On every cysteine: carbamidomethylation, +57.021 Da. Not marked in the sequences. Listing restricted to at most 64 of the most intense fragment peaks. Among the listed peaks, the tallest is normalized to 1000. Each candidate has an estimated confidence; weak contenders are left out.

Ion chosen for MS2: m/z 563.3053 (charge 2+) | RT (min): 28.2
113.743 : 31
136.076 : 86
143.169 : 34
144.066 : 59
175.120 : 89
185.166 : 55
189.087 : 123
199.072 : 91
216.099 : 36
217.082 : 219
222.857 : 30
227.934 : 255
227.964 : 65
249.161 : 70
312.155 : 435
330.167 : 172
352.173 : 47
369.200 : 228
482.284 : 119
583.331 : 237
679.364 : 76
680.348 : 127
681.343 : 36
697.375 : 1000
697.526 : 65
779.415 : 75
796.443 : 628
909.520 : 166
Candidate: DTLVNTIGHR (confidence 99%)
Precursor error: +2.0 ppm | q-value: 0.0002 | Measured neutral mass: 1124.596 Da | Residues the ladder does not order: D1-T2, G8-H9
Explained peaks: y1 at 175.120 | a2 at 189.087 | b2-H2O at 199.072 | int(NT) at 216.099 | b2 at 217.082 | b3-H2O at 312.155 | b3 at 330.167 | y3-NH3 at 352.173 | y3 at 369.200 | y4 at 482.284 | y5 at 583.331 | y6-H2O at 679.364 | y6-NH3 at 680.348 | y6 at 697.375 | y7-NH3 at 779.415 | y7 at 796.443 | y8 at 909.520

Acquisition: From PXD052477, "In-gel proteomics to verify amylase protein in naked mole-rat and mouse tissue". The study covers Mus musculus and Heterocephalus glaber. Digestion of the proteins employed trypsin. Mass spectrometer Orbitrap Exploris 480, fragmentation HCD.